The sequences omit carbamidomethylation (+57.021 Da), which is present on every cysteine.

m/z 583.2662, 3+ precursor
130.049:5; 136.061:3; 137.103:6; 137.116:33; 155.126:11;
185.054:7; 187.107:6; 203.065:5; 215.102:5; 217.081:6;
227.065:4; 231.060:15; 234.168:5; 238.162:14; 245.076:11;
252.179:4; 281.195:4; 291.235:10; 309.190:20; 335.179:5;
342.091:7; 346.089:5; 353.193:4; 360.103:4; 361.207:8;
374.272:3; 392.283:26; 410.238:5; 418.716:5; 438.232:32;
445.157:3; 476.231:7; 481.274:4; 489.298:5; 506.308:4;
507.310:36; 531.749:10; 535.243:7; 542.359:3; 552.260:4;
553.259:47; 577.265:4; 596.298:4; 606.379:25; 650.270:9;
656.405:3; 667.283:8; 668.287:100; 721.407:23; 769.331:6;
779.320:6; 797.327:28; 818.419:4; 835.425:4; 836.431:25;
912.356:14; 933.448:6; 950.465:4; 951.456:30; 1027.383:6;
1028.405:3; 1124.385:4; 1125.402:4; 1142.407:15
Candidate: R[+10.0083]AAEDDEDDDVDTK[+8.0142]K[+8.0142]
Assignment confidence: very strong
Molecular formula: C49[13C]18H108N12[15N]8O33
Theoretical neutral mass: 1746.7754 Da
Backbone bonds with an ion: 12 of 14
Species: Homo sapiens
Stretches of unproven order: R1-A3
Identified fragments: y1-H2O (137.116); y1 (155.126); int DV-CO (187.107); int DD-CO (203.065); int DV (215.102); int DT (217.081); int ED-H2O (227.065); int DD (231.060); int TK[+8.0142] (238.162); int ED (245.076); a3 (281.195); y2 (291.235); b3 (309.190); int DTK[+8.0142]-H2O (335.179); int EDD-H2O (342.091); int DDD (346.089); int DTK[+8.0142] (353.193); int EDD (360.103); y6++ (361.207); y3-H2O (374.272); y3 (392.283); a4 (410.238); y7++ (418.716); b4 (438.232); int DDDV (445.157); y8++ (476.231); y4-H2O (489.298); y4 (507.310); y9-H2O++ (531.749); b5 (553.259); prec-H2O+++ (577.265); y5 (606.379); b6-H2O (650.270); b6 (668.287); y6 (721.407); a7 (769.331); b7-H2O (779.320); b7 (797.327); y7-H2O (818.419); y7 (836.431); b8 (912.356); y8-H2O (933.448); y8 (951.456); b9 (1027.383); b10 (1142.407)

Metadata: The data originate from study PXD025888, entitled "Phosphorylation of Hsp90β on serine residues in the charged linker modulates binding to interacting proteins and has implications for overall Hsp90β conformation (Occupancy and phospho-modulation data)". Material from Homo sapiens was analysed. The data come from Orbitrap Fusion.